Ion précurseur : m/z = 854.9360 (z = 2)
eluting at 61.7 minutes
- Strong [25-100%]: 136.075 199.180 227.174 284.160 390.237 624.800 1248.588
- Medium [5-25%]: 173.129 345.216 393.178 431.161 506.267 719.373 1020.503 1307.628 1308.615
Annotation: 393.178 [y3], 506.267 [y4], 719.373 [y7], 1020.503 [y10], 1248.588 [y12], 624.800 [y12^2], 227.174 [b2], 390.237 [b3], 199.180 [a2], 431.161 [PMSD internal], 136.075 [Y immonium]
Best hit: LIYAPMSDVGGVLMDK [fairly high]
Mods: none; Elemental formula: C76H125N17O23S2; Mass error: -0.1 ppm; Explained intensity: 81%; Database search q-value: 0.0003; Protein's organism: Saccharomyces cerevisiae; Measured neutral mass: 1707.857 Da; Order taken from the database: P5-M6, S7-V9, G10-V12, M14-K16

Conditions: Taxonomy: Saccharomyces cerevisiae. The sample: strain: BY4741; material: cells; genotype: MAK3-protein A tagged; treatment: bait Mak3p (NatC); extract: IgG affinity purification of translating ribosomes (sel-TRAP). The proteins underwent trypsin digestion. Peptides were fragmented with HCD and the spectra were recorded on Q Exactive.